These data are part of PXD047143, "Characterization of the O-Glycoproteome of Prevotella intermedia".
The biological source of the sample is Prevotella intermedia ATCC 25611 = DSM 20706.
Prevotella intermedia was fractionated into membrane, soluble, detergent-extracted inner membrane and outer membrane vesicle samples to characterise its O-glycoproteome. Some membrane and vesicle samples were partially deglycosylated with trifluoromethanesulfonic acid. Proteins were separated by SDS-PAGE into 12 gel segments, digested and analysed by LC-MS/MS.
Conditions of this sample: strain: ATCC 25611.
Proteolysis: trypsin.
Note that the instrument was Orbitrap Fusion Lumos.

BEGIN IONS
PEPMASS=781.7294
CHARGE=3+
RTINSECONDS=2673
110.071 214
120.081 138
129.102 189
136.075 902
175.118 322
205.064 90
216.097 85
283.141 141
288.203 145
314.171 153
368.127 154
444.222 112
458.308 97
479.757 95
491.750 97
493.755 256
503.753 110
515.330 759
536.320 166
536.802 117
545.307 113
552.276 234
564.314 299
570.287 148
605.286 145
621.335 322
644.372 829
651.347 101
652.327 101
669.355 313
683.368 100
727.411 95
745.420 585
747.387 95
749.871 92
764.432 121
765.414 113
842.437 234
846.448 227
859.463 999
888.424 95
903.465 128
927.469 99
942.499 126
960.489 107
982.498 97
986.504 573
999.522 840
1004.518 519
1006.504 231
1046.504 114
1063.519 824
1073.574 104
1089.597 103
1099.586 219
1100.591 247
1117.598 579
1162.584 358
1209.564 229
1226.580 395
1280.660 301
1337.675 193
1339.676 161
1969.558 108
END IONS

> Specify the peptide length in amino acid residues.
The peptide is 22 residues long.

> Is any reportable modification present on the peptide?
Yes, the peptide bears oxidation on M14.

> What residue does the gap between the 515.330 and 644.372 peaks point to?
The distance between the peaks is 129.042, which fits the residue mass of glutamate (E), 129.043.

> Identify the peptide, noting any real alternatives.
VDVLHGPQGTLYGM[+15.9949]NTEGGLIR
Probability correct: 0.99

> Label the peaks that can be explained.
y1 175.118, y2 288.203, y4 458.308, y5 515.330, y6 644.372, y7 745.420, y8 859.463, y9 1006.504, y9^2 503.753, y10 1063.519, y11 1226.580, y12 1339.676, b3 314.171, b5 564.314, b6 621.335, b8 846.448, b9 903.465, b10 1004.518, b11 1117.598, b12 1280.660, b13 1337.675, y7-H2O 727.411, y8-NH3 842.437, y9-CH4SO 942.499, y10-CH4SO 999.522, y11-CH4SO 1162.584, y11-NH3 1209.564, y11-NH3^2 605.286, b10-H2O 986.504, b10-H2O^2 493.755, b11-H2O 1099.586, a5 536.320, a11 1089.597, int. GM[+15.9949] 205.064, int. NT 216.097, int. GPQ 283.141, int. YGM[+15.9949] 368.127, imm. H 110.071, imm. Y 136.075, b11-H2O M+1 1100.591

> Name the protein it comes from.
TonB-dependent receptor (CLI71_08010, A0A2A6EEY0), residues 137 to 158 (other genes whose proteins hold it: 13).

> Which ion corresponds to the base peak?
m/z 859.463 is assigned as y8, that is, the last 8 residues (NTEGGLIR), charge 1+.

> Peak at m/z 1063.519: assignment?
m/z 1063.519, ion y10, the last 10 residues (GMNTEGGLIR), charge 1+.